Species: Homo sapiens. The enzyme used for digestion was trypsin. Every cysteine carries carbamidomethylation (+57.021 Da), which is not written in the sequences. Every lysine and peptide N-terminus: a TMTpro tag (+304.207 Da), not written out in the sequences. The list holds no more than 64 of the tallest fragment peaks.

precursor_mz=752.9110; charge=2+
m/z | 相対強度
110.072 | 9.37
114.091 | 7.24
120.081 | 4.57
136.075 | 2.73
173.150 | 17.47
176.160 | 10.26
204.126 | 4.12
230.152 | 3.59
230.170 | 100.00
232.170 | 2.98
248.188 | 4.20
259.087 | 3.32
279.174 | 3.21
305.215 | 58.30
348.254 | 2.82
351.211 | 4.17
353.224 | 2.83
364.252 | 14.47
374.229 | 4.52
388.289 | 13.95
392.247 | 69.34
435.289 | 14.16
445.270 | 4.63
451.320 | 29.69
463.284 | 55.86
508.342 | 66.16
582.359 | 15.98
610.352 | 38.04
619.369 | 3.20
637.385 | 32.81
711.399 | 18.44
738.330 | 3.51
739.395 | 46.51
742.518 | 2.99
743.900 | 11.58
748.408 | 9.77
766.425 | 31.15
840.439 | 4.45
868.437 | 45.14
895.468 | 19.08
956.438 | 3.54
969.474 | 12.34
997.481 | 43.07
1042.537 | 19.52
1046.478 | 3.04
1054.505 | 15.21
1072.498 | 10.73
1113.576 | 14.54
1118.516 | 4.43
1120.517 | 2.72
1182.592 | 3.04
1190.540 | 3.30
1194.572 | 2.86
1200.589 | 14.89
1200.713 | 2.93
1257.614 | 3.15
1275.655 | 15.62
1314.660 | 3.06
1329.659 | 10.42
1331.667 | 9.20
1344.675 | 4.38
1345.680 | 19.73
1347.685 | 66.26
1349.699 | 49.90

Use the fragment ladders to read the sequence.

Precursor neutral mass is 1503.807 Da (m/z 752.9110, charge state 2+).

y ions read from the C-terminal end; the starting point is water plus a proton (19.018):
y1 451.320: +432.302 = K(+304.21)
y2 508.342: +57.022 = G
y3 637.385: +129.043 = E
y4 766.425: +129.040 = E
y5 895.468: +129.043 = E
y6 1042.537: +147.069 = F
y7 1113.576: +71.039 = A
From the last y ion to the intact peptide (MH+): 391.24 = S with the terminal +304.21

With a proton (1.007) as the starting point, the b ladder from the N-terminus reads:
b1 392.247: +391.240 = S with the terminal +304.21
b2 463.284: +71.037 = A
b3 610.352: +147.068 = F
b4 739.395: +129.043 = E
b5 868.437: +129.042 = E
b6 997.481: +129.044 = E
b7 1054.505: +57.024 = G
Taking water and the last b ion from MH+ leaves 432.30 = K(+304.21)

The peptide in the match is SAFEEEGK, at 1503.807 Da by calculation.

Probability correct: 99%
What each peak is:
ion	m/z
imm F	120.08
intact tag	305.22
a1	364.25
b1	392.25
a2	435.29
b2-H2O	445.27
y1	451.32
b2	463.28
y2	508.34
a3	582.36
b3	610.35
y3-H2O	619.37
y3	637.39
a4	711.40
b4	739.40
precursor-H2O++	743.90
y4	766.43
a5	840.44
b5	868.44
y5	895.47
b6	997.48
y6	1042.54
b7	1054.51
y7	1113.58